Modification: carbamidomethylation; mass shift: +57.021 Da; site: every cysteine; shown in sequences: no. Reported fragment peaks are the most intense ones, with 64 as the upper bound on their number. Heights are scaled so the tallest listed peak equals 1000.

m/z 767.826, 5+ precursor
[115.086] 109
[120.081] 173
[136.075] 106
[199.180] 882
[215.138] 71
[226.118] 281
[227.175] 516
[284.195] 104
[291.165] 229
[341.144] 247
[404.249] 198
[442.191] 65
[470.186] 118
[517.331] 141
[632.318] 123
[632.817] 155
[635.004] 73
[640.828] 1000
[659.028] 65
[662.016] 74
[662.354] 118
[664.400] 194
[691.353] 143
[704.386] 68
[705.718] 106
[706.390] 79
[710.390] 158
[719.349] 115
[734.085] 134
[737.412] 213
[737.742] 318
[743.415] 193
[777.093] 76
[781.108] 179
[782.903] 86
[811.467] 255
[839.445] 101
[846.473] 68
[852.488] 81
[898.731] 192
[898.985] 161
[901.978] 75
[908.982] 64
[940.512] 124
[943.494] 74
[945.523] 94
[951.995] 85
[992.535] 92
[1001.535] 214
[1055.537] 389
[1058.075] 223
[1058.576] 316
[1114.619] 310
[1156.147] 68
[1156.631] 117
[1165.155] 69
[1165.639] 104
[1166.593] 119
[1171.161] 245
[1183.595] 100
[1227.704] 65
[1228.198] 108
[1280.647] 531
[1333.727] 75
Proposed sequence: ILGYTFLHPSVVPRPHVQSVLLTPQDEFFILGSK, probability 90%
Formula: C182H280N44O47; Explained intensity: 66%; Protein match: PH domain leucine-rich repeat-containing protein phosphatase 1 (PHLPP1, O60346); Residues: 1341-1374; Species: Homo sapiens
Marked peaks: 291.165 y3, 404.249 y4, 517.331 y5, 664.400 y6, 811.467 y7, 940.512 y8, 1055.537 y9, 1183.595 y10, 1280.647 y11, 640.828 y11²⁺, 691.353 y12²⁺, 227.175 b2, 284.195 b3, 945.523 b8, 710.390 b19³⁺, 1114.619 b20²⁺, 743.415 b20³⁺, 1171.161 b21²⁺, 781.108 b21³⁺, 1227.704 b22²⁺, 852.488 b23³⁺, 632.318 y11-NH3²⁺, 199.180 a2, 215.138 int. LT, 226.118 int. PQ, 341.144 int. PQD, 442.191 int. TPQD, 470.186 int. PQDE, 120.081 imm. F, 136.075 imm. Y, 632.817 y11-NH3²⁺ 13C, 1228.198 b22²⁺ 13C

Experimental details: The sample analysed here came from Homo sapiens. The sample: extract: whole proteome; method: triplex SILAC (light/medium/heavy), basic reversed-phase fractionation, Q Exactive; silac mix: light lenalidomide 1 uM, medium lenalidomide 10 uM, heavy DMSO; fraction: 14. Enzymatic digestion was performed using trypsin. For these spectra the fragmentation method was HCD.